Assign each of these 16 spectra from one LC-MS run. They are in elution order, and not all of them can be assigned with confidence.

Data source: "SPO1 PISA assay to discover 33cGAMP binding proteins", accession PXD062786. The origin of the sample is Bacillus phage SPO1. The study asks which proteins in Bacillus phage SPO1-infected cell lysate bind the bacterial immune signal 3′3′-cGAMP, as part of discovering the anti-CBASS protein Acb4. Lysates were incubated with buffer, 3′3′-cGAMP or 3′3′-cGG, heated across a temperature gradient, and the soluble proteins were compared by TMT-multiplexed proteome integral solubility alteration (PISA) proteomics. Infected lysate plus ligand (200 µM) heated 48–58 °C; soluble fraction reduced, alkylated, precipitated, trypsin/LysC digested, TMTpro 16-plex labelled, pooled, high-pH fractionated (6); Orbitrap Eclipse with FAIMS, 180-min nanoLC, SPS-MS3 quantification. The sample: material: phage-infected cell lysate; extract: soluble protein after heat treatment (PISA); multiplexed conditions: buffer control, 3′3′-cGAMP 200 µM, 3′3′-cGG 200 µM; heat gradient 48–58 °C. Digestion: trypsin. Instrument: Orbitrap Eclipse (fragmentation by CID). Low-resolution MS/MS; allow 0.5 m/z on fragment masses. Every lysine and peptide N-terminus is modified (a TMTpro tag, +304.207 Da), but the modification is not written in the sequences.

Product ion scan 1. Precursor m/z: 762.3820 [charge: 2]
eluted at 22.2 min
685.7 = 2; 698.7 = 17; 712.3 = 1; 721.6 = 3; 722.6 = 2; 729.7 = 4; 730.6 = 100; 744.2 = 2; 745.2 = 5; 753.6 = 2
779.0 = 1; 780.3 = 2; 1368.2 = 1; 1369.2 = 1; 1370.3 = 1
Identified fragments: 745.2 y3 +M(ox)M(ox)K
Top candidate: TEEDM(ox)M(ox)K [uncertain, 60%]

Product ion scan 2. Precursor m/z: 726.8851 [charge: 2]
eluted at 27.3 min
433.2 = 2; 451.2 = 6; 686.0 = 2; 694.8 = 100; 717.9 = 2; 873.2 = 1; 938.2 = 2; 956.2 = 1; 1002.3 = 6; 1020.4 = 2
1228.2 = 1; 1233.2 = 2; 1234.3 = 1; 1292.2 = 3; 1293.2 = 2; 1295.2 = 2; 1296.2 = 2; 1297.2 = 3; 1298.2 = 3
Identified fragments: 451.2 y1 +K
Top candidate: QM(ox)GSYDK [probable, 90%]
Explained intensity: 4%
Bonds covered: 1 of 6

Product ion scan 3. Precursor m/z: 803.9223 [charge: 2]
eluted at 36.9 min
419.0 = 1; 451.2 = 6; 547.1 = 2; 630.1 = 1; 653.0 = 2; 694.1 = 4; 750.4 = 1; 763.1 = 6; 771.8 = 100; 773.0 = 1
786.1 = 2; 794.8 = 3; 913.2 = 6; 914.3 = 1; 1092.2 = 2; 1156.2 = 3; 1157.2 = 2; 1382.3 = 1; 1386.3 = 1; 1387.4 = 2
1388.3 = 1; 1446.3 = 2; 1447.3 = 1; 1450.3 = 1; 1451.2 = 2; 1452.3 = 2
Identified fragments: 451.2 y1 +K | 913.2 y5 | 547.1 b3 +NGA | 694.1 b4 +M(ox) | 1156.2 b8 | 763.1 a5 | 794.8 prec-H2O^2 | 914.3 y5 isotope | 1157.2 b8 isotope
Top candidate: NGAM(ox)PYSDK [probable, 90%]
Explained intensity: 21%
Bonds covered: 3 of 8

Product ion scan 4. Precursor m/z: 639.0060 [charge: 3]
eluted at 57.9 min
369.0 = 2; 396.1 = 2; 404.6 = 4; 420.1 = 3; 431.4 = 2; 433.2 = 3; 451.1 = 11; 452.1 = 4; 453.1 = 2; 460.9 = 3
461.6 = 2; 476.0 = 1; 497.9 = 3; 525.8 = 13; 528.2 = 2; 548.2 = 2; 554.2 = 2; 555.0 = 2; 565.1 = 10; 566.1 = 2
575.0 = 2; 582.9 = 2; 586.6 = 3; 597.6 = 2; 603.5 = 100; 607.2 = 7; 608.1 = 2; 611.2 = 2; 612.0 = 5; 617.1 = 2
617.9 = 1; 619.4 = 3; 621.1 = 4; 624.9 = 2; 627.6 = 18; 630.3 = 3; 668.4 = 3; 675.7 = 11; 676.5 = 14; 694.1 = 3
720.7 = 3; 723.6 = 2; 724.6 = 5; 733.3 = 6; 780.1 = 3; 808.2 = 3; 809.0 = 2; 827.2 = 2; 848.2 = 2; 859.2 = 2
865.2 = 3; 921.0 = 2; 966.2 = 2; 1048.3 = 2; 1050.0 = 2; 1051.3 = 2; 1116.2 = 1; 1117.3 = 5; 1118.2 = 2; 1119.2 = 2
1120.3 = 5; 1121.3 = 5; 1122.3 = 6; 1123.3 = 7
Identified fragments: 451.1 y1 +K | 565.1 y2 +N | 694.1 y3 +E | 865.2 y5 +GN | 627.6 y8^2 +M(ox)LE | 525.8 b7^2 | 611.2 b9^2 +GN | 675.7 b10^2 +E | 566.1 y2 isotope
Top candidate: TGPTM(ox)LEGNENK [secure, 99%]
Explained intensity: 22%
Bonds covered: 5 of 11

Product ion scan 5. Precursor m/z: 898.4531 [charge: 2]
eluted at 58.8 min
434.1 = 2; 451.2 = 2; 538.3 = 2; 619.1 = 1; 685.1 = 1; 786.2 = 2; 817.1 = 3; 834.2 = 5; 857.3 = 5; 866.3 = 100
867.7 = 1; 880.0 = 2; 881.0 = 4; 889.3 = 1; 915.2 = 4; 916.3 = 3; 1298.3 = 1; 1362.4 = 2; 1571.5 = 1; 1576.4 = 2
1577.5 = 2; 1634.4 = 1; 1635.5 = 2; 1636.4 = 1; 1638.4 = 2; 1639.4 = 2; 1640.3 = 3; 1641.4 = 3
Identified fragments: 451.2 y1 +K | 538.3 y2 +S | 786.2 y4 +TF | 915.2 y5 +E | 619.1 b3 +EGQ | 881.0 b5 +M(ox)D | 916.3 y5 isotope
Top candidate: EGQM(ox)DETFSK [probable, 90%]
Explained intensity: 12%
Bonds covered: 5 of 9

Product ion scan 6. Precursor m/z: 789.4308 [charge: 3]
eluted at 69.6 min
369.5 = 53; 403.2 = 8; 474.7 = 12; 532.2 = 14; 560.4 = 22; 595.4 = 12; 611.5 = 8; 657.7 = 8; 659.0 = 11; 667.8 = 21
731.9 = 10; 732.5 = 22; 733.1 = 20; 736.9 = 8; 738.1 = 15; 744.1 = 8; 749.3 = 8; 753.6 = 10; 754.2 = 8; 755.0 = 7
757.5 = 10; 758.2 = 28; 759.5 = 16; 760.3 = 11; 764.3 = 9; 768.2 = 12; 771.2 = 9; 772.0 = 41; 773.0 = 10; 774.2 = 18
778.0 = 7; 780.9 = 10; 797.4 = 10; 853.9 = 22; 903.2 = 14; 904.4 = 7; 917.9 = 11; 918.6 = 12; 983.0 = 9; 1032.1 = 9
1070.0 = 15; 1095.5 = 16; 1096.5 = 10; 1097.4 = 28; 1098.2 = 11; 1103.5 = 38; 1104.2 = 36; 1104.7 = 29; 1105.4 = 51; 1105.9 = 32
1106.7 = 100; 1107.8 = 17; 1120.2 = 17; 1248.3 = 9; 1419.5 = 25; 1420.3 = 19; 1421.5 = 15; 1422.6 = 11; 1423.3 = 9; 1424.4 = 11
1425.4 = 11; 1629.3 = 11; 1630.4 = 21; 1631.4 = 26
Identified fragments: 403.2 y3 +NNR | 532.2 y4 +E | 774.2 y6 +LE | 903.2 y7 +E | 1419.5 y12 | 369.5 b1^2 +K | 560.4 b5^2 | 667.8 b7^2 +SQ | 732.5 b8^2 +E | 797.4 b9^2 +E | 853.9 b10^2 +L | 917.9 b11^2 +E | 983.0 b12^2 +E | 659.0 b7-H2O^2 | 1420.3 y12 isotope
Top candidate: KPITASQEELEENNR [secure, 99%]
Explained intensity: 25%
Bonds covered: 9 of 14

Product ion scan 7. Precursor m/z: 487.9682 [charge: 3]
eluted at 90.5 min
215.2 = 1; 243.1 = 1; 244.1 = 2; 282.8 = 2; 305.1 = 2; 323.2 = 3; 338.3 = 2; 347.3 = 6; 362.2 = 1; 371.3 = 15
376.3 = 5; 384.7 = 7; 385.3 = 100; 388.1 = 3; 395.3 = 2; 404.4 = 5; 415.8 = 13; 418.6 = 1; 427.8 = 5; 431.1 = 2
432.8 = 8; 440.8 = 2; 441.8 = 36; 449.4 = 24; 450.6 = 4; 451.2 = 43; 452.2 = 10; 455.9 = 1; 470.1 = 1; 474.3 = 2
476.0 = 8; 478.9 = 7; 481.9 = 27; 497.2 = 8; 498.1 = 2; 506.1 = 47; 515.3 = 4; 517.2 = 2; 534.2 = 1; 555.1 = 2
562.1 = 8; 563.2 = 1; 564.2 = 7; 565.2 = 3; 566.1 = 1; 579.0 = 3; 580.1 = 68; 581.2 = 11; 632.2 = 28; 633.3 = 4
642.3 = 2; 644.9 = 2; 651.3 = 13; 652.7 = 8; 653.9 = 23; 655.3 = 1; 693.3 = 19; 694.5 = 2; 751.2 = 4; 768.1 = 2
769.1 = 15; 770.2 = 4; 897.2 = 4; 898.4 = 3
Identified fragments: 451.2 y1 +K | 580.1 y2 +E | 693.3 y3 +I | 415.8 y4^2 +H | 632.2 b3 +VLD | 769.1 b4 +H | 385.3 b4^2 | 441.8 b5^2 +I | 506.1 b6^2 +E | 562.1 y2-H2O | 481.9 prec-H2O^3 | 452.2 y1 isotope | 563.2 y2-H2O isotope | 581.2 y2 isotope | 633.3 b3 isotope | 770.2 b4 isotope
Top candidate: VLDHIEK [secure, 99%]
Explained intensity: 66%
Bonds covered: 4 of 6

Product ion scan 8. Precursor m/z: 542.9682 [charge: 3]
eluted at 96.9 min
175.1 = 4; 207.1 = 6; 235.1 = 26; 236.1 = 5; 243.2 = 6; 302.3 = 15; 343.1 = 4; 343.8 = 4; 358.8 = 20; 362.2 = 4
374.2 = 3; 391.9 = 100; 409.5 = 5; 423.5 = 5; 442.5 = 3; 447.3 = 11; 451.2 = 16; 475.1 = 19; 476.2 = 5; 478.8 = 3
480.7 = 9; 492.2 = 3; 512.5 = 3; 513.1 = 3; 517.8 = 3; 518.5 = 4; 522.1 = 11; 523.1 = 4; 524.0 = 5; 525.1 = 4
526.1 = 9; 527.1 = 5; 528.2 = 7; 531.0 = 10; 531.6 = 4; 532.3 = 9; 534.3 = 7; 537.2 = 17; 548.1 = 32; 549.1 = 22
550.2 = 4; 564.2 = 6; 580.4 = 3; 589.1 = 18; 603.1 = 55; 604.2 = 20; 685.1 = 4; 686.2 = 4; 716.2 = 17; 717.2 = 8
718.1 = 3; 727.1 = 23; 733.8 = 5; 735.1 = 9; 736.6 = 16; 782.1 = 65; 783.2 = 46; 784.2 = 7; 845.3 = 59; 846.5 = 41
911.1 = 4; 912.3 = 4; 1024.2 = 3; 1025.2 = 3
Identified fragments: 175.1 y1 +R | 451.2 y3 +FE | 548.1 y4 +P | 685.1 y5 +H | 343.1 y5^2 | 782.1 y6 +P | 391.9 y6^2 | 911.1 y7 +E | 512.5 y8^2 +L | 362.2 b1 +G | 475.1 b2 +I | 603.1 b3 +Q | 302.3 b3^2 | 716.2 b4 +L | 358.8 b4^2 | 845.3 b5 +E | 589.1 b8^2 +PHP | 727.1 b10^2 +FE | 447.3 y7-H2O^2 or a2 | 531.0 y4-NH3 or b7-H2O^2 | 537.2 prec-H2O^3 | 476.2 b2 isotope | 604.2 b3 isotope | 717.2 b4 isotope
Top candidate: GIQLEPHPFER [secure, 99%]
Explained intensity: 62%
Bonds covered: 9 of 10

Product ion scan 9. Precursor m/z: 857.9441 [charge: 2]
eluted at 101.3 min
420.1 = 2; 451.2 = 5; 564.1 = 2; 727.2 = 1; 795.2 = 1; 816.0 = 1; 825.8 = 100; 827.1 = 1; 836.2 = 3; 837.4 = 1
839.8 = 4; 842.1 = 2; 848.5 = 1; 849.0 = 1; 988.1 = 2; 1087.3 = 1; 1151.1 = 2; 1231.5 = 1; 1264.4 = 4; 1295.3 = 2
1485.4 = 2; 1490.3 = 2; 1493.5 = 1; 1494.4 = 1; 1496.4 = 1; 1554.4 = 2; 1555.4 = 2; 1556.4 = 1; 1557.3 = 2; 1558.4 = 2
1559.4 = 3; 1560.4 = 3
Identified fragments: 451.2 y1 +K | 564.1 y2 +L | 727.2 y3 +Y | 1295.3 y7 | 420.1 b1 +D | 1264.4 b7 | 842.1 b4-NH3
Top candidate: DM(ox)YEEYLK [probable, 90%]
Explained intensity: 12%
Bonds covered: 4 of 7

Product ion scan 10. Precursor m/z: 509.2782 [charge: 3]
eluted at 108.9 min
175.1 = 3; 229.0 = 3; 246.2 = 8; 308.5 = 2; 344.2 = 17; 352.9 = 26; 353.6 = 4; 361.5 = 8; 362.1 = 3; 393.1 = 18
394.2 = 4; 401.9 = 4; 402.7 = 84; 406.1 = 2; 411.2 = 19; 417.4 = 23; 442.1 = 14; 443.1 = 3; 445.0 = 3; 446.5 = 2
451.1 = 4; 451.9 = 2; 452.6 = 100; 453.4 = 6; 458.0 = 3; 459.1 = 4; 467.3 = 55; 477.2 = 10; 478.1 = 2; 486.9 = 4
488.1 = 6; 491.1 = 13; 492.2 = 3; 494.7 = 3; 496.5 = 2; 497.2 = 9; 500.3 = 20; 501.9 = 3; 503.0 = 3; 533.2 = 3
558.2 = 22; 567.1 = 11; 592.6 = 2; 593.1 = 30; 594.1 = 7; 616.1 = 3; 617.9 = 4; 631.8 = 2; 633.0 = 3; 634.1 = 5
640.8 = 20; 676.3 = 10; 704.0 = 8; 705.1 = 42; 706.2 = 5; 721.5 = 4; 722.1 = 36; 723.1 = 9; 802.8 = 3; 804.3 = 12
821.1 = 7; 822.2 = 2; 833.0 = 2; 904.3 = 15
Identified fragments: 175.1 y1 +R | 393.1 y3 +M(ox)A | 593.1 y5 +SL | 722.1 y6 +E | 361.5 y6^2 | 411.2 y7^2 +V | 446.5 y8^2 +A | 497.2 y9^2 +T | 533.2 b2 +VE | 804.3 b5 +TAV | 402.7 b5^2 | 467.3 b6^2 +E | 567.1 b8^2 +SL | 640.8 b9^2 +M(ox) | 676.3 b10^2 +A | 616.1 b3-H2O | 558.2 b8-H2O^2 | 705.1 b4 or y6-NH3 | 394.2 y3 isotope | 594.1 y5 isotope | 723.1 y6 isotope
Top candidate: VETAVESLM(ox)AR [secure, 99%]
Explained intensity: 53%
Bonds covered: 8 of 10

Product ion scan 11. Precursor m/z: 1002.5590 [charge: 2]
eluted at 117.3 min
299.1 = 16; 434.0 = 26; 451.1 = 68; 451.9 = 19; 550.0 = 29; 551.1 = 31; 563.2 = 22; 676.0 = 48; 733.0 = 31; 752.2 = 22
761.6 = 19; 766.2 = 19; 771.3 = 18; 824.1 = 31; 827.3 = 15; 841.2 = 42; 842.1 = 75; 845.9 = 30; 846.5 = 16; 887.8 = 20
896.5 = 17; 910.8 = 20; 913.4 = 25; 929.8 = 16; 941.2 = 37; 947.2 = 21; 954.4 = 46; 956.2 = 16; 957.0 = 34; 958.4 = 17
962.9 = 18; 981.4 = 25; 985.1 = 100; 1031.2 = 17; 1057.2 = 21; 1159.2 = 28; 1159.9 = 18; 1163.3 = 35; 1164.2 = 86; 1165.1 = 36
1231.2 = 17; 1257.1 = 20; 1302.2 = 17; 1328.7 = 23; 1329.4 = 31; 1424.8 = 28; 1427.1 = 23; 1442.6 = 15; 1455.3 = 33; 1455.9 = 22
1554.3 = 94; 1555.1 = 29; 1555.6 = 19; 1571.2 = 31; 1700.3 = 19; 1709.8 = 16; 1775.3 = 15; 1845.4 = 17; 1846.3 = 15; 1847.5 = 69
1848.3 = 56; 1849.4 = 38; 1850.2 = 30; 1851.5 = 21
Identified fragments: 451.1 y1 +K | 550.0 y2 +V | 841.2 y4 +QY | 956.2 y5 +D | 1057.2 y6 +T | 1328.7 y9 +GLT | 434.0 b1 +E | 563.2 b2 +E | 676.0 b3 +I | 733.0 b4 +G | 947.2 b6 +LT | 1163.3 b8 +TD | 451.9 y1 isotope
Top candidate: EEIGLTTDQYVK [secure, 99%]
Explained intensity: 21%
Bonds covered: 9 of 11

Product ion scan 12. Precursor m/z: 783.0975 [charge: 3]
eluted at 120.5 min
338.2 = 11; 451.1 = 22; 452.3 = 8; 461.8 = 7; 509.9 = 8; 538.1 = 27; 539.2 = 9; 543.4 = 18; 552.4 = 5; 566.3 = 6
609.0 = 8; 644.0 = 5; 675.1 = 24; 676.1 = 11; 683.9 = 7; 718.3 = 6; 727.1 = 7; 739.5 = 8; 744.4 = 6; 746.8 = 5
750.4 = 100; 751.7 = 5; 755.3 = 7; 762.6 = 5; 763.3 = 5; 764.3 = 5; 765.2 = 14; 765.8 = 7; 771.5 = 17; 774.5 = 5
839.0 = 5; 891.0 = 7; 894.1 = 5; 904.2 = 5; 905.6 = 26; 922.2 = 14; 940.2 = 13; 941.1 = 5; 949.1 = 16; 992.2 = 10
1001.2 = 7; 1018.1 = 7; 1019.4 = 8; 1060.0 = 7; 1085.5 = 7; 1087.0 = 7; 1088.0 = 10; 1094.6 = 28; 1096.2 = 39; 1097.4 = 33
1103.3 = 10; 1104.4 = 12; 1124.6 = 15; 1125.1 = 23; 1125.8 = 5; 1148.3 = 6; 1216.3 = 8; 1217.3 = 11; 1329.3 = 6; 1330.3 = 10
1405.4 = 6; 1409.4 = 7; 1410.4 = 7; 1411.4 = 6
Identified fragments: 451.1 y1 +K | 538.1 y2 +S | 675.1 y3 +H | 338.2 y3^2 | 904.2 y5 +TQ | 566.3 y7^2 +IN | 940.2 b5 | 1103.3 b6 +Y | 1216.3 b7 +I | 609.0 b7^2 | 905.6 b12^2 | 922.2 b5-H2O | 452.3 y1 isotope | 539.2 y2 isotope | 676.1 y3 isotope | 941.1 b5 isotope
Top candidate: EIYETYIINTQHSK [secure, 99%]
Explained intensity: 27%
Bonds covered: 7 of 13

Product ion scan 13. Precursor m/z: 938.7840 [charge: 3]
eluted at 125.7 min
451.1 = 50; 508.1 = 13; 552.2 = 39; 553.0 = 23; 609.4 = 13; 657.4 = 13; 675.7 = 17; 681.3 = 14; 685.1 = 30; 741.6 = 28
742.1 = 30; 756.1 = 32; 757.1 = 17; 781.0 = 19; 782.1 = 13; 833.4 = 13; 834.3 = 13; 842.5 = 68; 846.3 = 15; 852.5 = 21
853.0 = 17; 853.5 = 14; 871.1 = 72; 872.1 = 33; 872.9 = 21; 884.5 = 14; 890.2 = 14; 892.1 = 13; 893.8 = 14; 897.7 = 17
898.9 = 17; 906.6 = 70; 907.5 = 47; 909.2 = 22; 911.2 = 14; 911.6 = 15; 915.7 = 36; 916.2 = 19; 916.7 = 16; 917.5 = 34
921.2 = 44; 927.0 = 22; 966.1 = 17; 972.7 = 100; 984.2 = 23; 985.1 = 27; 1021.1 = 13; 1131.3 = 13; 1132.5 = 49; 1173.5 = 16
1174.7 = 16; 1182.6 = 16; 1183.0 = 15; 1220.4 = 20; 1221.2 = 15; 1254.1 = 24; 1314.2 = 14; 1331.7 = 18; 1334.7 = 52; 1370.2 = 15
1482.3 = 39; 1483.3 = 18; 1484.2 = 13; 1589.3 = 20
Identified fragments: 451.1 y1 +K | 552.2 y2 +T | 756.1 y4 +GM(ox) | 871.1 y5 +D | 984.2 y6 +I | 1131.3 y7 +F | 781.0 b4 | 909.2 b5 +Q | 1254.1 b8 +TDE | 685.1 b9^2 +D | 1482.3 b10 +I | 741.6 b10^2 | 842.5 b12^2 +NS | 915.7 b13^2 +F | 972.7 b14^2 +I | 1182.6 b18^2 | 893.8 y13-H2O^2 | 892.1 b5-NH3 | 906.6 b13-H2O^2 | 1173.5 b18-H2O^2 | 1132.5 b17^2 or y17-H2O^2 | 757.1 y4 isotope | 872.1 y5 isotope | 1483.3 b10 isotope
Top candidate: NNTM(ox)QTDEDINSFIDGM(ox)TK [secure, 99%]
Explained intensity: 52%
Bonds covered: 11 of 18

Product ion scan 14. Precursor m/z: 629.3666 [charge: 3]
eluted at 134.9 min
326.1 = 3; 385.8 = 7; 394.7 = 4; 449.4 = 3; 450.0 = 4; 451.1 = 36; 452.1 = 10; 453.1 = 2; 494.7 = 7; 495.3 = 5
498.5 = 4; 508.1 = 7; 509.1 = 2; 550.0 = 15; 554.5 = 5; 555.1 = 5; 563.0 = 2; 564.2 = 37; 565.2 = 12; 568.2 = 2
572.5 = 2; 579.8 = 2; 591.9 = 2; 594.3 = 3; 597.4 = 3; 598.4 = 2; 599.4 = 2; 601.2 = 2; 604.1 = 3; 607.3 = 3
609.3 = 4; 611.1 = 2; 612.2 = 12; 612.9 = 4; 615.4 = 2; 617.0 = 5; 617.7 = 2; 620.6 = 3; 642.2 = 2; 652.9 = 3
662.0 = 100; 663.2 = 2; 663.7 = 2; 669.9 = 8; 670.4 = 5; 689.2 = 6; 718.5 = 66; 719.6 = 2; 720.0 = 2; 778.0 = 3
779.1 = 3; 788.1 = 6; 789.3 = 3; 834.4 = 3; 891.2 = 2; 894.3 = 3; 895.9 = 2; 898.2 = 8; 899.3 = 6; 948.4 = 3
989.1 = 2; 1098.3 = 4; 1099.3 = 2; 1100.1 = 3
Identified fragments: 451.1 y1 +K | 564.2 y2 +L | 663.2 y3 +V | 494.7 y6^2 +PID | 607.3 b4 | 898.2 b6 +QY | 612.2 b9^2 +PID | 662.0 b10^2 +V | 718.5 b11^2 +L | 452.1 y1 isotope | 565.2 y2 isotope | 899.3 b6 isotope
Top candidate: AGSSQYPIDVLK [secure, 99%]
Explained intensity: 63%
Bonds covered: 5 of 11

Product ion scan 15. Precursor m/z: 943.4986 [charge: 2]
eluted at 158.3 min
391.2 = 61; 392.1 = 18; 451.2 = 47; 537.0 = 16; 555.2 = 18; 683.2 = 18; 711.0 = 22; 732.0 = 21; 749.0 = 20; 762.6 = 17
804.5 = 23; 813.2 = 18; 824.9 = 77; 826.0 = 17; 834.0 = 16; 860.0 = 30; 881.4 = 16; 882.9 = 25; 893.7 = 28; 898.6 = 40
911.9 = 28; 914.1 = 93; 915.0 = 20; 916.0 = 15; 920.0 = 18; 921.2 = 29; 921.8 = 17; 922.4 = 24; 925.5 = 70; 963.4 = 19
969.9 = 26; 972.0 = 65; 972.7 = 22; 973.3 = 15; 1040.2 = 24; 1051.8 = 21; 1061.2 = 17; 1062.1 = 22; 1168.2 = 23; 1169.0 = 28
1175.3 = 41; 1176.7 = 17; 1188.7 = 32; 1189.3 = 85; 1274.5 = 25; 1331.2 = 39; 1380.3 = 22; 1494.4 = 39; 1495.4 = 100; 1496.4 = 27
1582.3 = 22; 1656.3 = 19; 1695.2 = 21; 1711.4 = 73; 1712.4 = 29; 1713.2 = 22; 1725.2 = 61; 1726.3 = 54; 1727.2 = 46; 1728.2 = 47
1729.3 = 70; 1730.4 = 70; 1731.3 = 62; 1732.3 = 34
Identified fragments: 914.1 y8 | 1061.2 y9 +F | 1175.3 y10 +N | 1274.5 y11 +V | 1331.2 y12 +G | 1494.4 y13 +Y | 711.0 b4 | 1168.2 b8 | 1380.3 b10 +VL | 1495.4 b11 +D | 1711.4 b13 +TD | 537.0 b2-H2O | 915.0 y8 isotope | 1496.4 b11 isotope | 1712.4 b13 isotope
Top candidate: SYGVNFPVVLDTDR [secure, 99%]
Explained intensity: 27%
Bonds covered: 10 of 13

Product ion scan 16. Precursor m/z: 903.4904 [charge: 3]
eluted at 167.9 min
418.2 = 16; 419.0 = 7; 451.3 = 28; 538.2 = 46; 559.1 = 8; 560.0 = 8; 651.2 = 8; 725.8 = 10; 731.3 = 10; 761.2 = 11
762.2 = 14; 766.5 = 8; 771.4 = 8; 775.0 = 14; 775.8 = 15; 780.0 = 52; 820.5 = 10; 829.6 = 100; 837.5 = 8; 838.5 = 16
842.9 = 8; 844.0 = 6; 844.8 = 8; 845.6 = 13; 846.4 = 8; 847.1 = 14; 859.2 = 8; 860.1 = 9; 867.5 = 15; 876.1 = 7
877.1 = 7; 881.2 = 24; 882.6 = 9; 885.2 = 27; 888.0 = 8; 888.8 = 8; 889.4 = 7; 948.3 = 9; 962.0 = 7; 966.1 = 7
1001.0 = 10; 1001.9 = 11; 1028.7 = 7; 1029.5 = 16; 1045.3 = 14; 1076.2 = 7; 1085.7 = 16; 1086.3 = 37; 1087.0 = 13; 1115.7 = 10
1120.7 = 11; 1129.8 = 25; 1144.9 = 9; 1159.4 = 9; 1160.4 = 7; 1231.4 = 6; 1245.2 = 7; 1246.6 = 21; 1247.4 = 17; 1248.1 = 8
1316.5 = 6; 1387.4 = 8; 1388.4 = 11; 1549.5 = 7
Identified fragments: 451.3 y1 +K | 538.2 y2 +S | 651.2 y3 +I | 1159.4 y7 | 418.2 b1 +L | 725.8 b11^2 | 775.8 b12^2 +V | 948.3 b15^2 +TED | 1029.5 b16^2 +Y | 1086.3 b17^2 +I | 1129.8 b18^2 +S | 766.5 b12-H2O^2 | 1120.7 b18-H2O^2 | 1160.4 y7 isotope
Top candidate: LAGQTLIDNGYVTEDYISK [probable, 90%]
Explained intensity: 27%
Bonds covered: 7 of 18